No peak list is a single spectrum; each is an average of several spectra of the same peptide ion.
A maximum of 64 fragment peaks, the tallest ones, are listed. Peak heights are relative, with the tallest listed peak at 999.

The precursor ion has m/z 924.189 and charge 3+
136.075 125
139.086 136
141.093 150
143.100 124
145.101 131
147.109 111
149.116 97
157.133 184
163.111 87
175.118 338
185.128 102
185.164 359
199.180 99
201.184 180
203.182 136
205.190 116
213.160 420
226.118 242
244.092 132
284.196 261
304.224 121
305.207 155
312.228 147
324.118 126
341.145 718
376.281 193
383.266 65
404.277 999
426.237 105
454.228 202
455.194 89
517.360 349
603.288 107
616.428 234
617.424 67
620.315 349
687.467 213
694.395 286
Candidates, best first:
  (itraq8)-VIVAIENPQDIIVQSARPYGQR	fairly confident, 90%
Chemical formula: C116[13C]7H204N35[15N]O36; Calculated monoisotopic mass: 2769.5444 Da; Protein match: Small ribosomal subunit protein uS2z (RPSaA, Q08682); Protein positions: 68-89; Taxon: Arabidopsis thaliana; Stretches of unproven order: I5-D10, I11-R17, P18-Q21
Ion assignments: 136.075 is Y immonium, 175.118 is y1, 284.196 is internal IVA, 305.207 is whole tag, 341.145 is internal ENP, 376.281 is a1, 404.277 is b1, 454.228 is internal IENP, 455.194 is internal NPQD, 517.360 is b2, 603.288 is y5-NH3, 616.428 is b3, 617.424 is b3 iso1, 620.315 is y5, 687.467 is b4, 694.395 is y12^2+

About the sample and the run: The sample originates from Arabidopsis thaliana. Fragmentation type: HCD.